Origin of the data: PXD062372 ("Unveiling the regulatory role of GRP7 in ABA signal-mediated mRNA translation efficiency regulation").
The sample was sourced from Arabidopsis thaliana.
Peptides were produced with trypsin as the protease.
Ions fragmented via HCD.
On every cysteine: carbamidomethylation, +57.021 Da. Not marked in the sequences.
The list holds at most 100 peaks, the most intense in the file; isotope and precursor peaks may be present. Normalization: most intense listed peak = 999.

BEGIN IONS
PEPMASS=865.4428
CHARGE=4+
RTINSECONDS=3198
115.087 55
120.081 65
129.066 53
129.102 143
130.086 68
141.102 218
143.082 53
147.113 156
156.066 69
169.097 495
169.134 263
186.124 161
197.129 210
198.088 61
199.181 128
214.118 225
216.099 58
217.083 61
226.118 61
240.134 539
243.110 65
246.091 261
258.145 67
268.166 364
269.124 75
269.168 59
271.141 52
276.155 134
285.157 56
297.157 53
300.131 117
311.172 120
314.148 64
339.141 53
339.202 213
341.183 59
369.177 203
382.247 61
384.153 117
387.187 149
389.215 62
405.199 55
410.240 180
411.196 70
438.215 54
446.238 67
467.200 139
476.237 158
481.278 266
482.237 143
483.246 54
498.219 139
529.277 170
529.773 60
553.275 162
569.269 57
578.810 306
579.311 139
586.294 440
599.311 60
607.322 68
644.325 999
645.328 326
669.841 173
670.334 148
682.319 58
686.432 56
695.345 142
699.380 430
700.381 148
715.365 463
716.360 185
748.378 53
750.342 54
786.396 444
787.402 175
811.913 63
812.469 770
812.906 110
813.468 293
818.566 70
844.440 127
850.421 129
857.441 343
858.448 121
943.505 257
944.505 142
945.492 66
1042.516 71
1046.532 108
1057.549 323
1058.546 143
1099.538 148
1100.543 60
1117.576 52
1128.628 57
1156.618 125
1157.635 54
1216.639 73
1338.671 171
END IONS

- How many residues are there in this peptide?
  It has 40 residues.

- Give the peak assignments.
  * 147.113 = y1
* 276.155 = y2
* 405.199 = y3
* 476.237 = y4
* 644.325 = y6
* 715.365 = y7
* 786.396 = y8
* 857.441 = y9
* 1042.516 = y12
* 1099.538 = y13
* 1338.671 = y16
* 669.841 = y16++
* 811.913 = y20++
* 945.492 = y23++
* 586.294 = b5
* 699.380 = b6
* 812.469 = b7
* 943.505 = b8
* 1057.549 = b9
* 529.277 = b9++
* 1156.618 = b10
* 578.810 = b10++
* 607.322 = b11++
* 129.102 = y1-H2O
* 130.086 = y1-NH3
* 258.145 = y2-H2O
* 387.187 = y3-H2O
* 314.148 = y6-NH3++
* 569.269 = b5-NH3
* 341.183 = b6-H2O++
* 748.378 = b16-NH3++
* 1128.628 = a10
* 115.087 = internal-AA-CO
* 129.066 = internal-GA
* 141.102 = internal-AP-CO
* 143.082 = internal-AA
* 169.097 = internal-AP
* 169.134 = internal-PV-CO
* 186.124 = internal-NV-CO
* 197.129 = internal-PV
* 214.118 = internal-NV
* 217.083 = internal-TD
* 226.118 = internal-GAP
* 240.134 = internal-AAP
* 243.110 = internal-GAGG
* 246.091 = internal-MN
* 268.166 = internal-APV
* 271.141 = internal-NVG
* 285.157 = internal-VGAG
* 297.157 = internal-PAAG
* 311.172 = internal-AAAP
* 339.202 = internal-APVA
* 369.177 = internal-PAAE
* 410.240 = internal-PVAAA
* 481.278 = internal-PVAAAA
* 498.219 = internal-PAAEE
* 269.168 = internal-APV isotope
* 579.311 = b10++ isotope
* 645.328 = y6 isotope
* 700.381 = b6 isotope
* 787.402 = y8 isotope
* 813.468 = b7 isotope
* 858.448 = y9 isotope
* 944.505 = b8 isotope
* 1058.546 = b9 isotope
* 1100.543 = y13 isotope

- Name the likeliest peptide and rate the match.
  1. RNVTDLIMNVGAGGGGGAPVAAAAPAAGGGAAAAPAAEEK, confident

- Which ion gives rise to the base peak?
  m/z 644.325 is assigned as y6, that is, the last 6 residues (PAAEEK), charge 1+.

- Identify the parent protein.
  Large ribosomal subunit protein P1w (RPP1A, Q8LCW9), residues 54 to 93.